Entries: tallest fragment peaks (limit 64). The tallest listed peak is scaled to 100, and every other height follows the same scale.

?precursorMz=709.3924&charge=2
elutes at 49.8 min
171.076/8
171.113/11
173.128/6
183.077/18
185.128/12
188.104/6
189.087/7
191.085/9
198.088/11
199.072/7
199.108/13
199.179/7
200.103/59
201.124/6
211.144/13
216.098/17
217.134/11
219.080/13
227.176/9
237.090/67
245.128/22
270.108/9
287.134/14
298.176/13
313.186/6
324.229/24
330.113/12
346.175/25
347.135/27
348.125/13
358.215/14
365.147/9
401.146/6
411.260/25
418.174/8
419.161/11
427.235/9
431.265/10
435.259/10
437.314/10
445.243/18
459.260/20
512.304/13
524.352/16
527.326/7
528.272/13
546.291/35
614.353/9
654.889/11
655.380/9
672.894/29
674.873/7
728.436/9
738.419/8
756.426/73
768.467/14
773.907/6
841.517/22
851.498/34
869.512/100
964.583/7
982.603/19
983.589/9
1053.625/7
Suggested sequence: TPFISPLLIAQSM
Conf.: confident, 99%
Calculated mass: 1416.7687 Da
Precursor error: +1.1 ppm
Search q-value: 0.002
Measured neutral mass: 1416.770 Da
Residues the ladder does not order: T1-P2, P6-L7, S12-M13
Fragment ions:
171.076/8 ?
171.113/11 a(2)
173.128/6 int. IS-CO
183.077/18 ?
185.128/12 int. IA
188.104/6 int. QS-CO
189.087/7 ?
191.085/9 ?
198.088/11 int. QS-H2O
199.072/7 ?
199.108/13 b(2)
199.179/7 int. LL-CO
200.103/59 int. AQ
201.124/6 int. IS
211.144/13 int. PL
216.098/17 int. QS
217.134/11 int. PF-CO
219.080/13 y(2)-H2O
227.176/9 int. LL
237.090/67 y(2)
245.128/22 int. PF
270.108/9 ?
287.134/14 int. AQS
298.176/13 int. ISP
313.186/6 int. IAQ
324.229/24 int. PLL
330.113/12 ?
346.175/25 b(3)
347.135/27 y(3)-H2O
348.125/13 y(3)-NH3
358.215/14 int. PFI
365.147/9 y(3)
401.146/6 ?
411.260/25 int. ISPL
418.174/8 y(4)-H2O
419.161/11 y(4)-NH3
427.235/9 ?
431.265/10 a(4)
435.259/10 ?
437.314/10 int. PLLI
445.243/18 int. PFIS
459.260/20 b(4)
512.304/13 ?
524.352/16 ?
527.326/7 ?
528.272/13 ?
546.291/35 b(5)
614.353/9 ?
654.889/11 ?
655.380/9 int. PFISPL
672.894/29 ?
674.873/7 ?
728.436/9 a(7)
738.419/8 b(7)-H2O
756.426/73 b(7)
768.467/14 ?
773.907/6 ?
841.517/22 a(8)
851.498/34 b(8)-H2O
869.512/100 b(8)
964.583/7 b(9)-H2O
982.603/19 b(9)
983.589/9 ?
1053.625/7 b(10)

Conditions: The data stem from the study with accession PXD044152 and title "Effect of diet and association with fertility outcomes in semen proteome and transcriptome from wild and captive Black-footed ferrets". Organism: Mustela nigripes. Experimental condition: material: semen (pooled by diet group); method: C18 nanoLC 60 min, Orbitrap Exploris 480, data-dependent acquisition. Peptides were generated by digestion with trypsin.